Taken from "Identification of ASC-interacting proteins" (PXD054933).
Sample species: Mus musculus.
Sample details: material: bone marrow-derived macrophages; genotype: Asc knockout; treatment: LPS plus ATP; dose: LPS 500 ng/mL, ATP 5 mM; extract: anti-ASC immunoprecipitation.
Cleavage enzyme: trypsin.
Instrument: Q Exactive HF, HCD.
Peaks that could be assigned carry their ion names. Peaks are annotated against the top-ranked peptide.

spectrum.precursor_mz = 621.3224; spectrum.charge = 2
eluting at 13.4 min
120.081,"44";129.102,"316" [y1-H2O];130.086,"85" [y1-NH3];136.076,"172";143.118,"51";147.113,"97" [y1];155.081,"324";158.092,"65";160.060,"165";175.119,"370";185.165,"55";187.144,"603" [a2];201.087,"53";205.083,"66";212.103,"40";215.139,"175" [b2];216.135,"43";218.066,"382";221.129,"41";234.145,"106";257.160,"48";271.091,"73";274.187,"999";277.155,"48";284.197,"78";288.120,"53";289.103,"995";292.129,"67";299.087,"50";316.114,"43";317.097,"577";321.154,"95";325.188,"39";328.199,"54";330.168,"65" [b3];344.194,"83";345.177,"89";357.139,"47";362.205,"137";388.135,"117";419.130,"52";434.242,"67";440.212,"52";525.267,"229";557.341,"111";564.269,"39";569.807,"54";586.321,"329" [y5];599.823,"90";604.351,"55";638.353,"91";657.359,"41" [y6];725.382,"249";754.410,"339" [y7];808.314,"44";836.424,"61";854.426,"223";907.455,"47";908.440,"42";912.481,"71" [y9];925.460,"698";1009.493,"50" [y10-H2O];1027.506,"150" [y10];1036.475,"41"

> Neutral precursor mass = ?
The expression (m/z − 1.00728) × 2 evaluates to 1240.630 Da.

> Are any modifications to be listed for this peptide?
Nope.

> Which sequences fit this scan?
TLDGTPAPNIDK, probability 99%

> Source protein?
Aminopeptidase N (Anpep, P97449), residues 141 to 152.